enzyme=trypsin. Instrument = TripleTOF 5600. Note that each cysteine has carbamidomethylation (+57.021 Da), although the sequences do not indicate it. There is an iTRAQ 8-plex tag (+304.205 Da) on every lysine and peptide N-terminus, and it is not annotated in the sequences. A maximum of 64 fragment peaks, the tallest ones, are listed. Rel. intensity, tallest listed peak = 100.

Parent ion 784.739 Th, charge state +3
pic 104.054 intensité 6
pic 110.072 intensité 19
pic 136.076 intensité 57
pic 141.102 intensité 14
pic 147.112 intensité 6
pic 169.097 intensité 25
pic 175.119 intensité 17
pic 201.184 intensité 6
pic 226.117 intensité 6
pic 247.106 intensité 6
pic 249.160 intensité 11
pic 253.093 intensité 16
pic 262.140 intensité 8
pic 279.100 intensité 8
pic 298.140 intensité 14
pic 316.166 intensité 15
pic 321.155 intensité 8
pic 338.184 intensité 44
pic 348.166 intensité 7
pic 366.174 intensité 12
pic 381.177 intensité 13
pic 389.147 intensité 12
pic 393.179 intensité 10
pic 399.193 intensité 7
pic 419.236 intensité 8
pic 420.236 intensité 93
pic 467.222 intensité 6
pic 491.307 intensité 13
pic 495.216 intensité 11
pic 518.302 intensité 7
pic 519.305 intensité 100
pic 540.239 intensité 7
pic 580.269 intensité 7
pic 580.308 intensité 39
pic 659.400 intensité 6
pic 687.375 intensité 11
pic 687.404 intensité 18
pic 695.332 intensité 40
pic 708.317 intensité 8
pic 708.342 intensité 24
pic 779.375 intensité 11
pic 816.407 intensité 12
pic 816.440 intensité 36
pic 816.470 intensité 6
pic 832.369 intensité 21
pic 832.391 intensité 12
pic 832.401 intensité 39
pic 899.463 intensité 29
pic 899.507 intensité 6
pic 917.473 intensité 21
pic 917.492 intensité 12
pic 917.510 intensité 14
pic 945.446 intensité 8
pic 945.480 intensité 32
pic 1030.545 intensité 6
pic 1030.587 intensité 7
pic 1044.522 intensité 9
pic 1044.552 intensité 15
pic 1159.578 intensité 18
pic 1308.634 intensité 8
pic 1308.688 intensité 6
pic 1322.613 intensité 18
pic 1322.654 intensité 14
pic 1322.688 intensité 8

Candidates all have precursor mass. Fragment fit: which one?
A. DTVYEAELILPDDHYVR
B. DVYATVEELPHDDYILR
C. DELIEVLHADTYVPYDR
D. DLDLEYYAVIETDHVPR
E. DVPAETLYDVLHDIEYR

Candidate E.

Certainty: 0.99
Annotated peaks: 110.072 = imm H | 136.076 = imm Y | 141.102 = internal PA-CO | 169.097 = internal PA | 175.119 = y1 | 253.093 = internal HD | 279.100 = internal YD | 298.140 = internal PAE | 321.155 = y2-NH3 | 338.184 = y2 | 348.166 = y5++ | 420.236 = b1 | 467.222 = y3 | 491.307 = a2 | 519.305 = b2 | 580.308 = y4 | 659.400 = a4 | 687.404 = b4 | 695.332 = y5 | 816.440 = b5 | 832.391 = y6 | 899.463 = b6-H2O | 917.492 = b6 | 945.480 = y7 | 1030.587 = b7 | 1044.552 = y8 | 1159.578 = y9 | 1308.688 = b9 | 1322.654 = y10